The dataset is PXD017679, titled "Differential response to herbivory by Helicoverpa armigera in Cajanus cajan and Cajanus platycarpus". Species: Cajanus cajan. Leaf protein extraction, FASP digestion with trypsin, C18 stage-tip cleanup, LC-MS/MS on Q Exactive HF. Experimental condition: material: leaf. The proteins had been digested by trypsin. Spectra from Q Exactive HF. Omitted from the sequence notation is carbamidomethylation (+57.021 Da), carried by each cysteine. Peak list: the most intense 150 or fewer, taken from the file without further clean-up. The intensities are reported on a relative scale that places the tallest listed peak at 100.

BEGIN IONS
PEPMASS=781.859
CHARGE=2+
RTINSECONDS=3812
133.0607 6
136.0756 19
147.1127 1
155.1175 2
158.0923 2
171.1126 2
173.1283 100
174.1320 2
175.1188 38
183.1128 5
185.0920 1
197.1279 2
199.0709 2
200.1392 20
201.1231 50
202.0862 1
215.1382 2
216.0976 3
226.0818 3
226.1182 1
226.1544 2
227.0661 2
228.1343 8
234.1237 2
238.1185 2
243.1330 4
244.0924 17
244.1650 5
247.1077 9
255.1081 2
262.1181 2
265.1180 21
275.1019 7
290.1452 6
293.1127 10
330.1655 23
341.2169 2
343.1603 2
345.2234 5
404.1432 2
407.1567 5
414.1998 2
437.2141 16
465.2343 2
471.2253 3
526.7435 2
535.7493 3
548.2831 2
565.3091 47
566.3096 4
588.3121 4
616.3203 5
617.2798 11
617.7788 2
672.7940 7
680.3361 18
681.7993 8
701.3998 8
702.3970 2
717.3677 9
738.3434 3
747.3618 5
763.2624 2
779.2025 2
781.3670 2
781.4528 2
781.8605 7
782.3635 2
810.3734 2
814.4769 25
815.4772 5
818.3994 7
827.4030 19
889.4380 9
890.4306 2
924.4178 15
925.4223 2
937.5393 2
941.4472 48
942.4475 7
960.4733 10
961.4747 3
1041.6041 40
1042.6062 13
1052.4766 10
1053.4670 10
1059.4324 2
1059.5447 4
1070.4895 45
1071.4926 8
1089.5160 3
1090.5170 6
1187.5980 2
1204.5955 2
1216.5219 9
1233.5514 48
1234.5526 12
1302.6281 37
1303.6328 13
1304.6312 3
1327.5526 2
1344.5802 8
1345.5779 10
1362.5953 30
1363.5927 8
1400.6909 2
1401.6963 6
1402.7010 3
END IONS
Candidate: SLEYENFDKFDR
Assignment confidence: firm, 99%
Other candidates: nothing close
PTMs: none | Formula: C70H99N17O24 | Calculated mass: 1561.7049 Da | Bonds covered: 11 of 11 | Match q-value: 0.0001
Fragment ions: 136.0756 is immonium Y | 158.0923 is y1-17 | 173.1283 is a2 | 174.1320 is a2 M+1 | 175.1188 is y1 | 183.1128 is b2-18 | 201.1231 is b2 | 215.1382 is int(LE-28) | 216.0976 is int(EN-28) | 226.0818 is int(EN-18) | 234.1237 is int(NF-28) | 243.1330 is int(LE) | 244.0924 is int(EN) | 262.1181 is int(NF) | 265.1180 is int(EY-28) | 275.1019 is int(EY-18) | 290.1452 is y2 | 293.1127 is int(EY) | 330.1655 is b3 | 407.1567 is int(YEN) | 437.2141 is y3 | 471.2253 is y7^2 | 526.7435 is y8-18^2 | 535.7493 is y8^2 | 548.2831 is y4-17 | 565.3091 is y4 | 566.3096 is y4 M+1 | 617.2798 is y9^2 | 617.7788 is y9^2 M+1 | 672.7940 is y10-18^2 | 680.3361 is y5 | 681.7993 is y10^2 | 738.3434 is y11^2 | 781.8605 is precursor^2 | 782.3635 is precursor^2 M+1 | 810.3734 is y6-17 | 827.4030 is y6 | 924.4178 is y7-17 | 925.4223 is y7-17 M+1 | 941.4472 is y7 | 942.4475 is y7 M+1 | 1052.4766 is y8-18 | 1053.4670 is y8-17 | 1070.4895 is y8 | 1071.4926 is y8 M+1 | 1216.5219 is y9-17 | 1233.5514 is y9 | 1234.5526 is y9 M+1 | 1344.5802 is y10-18 | 1345.5779 is y10-17 | 1362.5953 is y10 | 1363.5927 is y10 M+1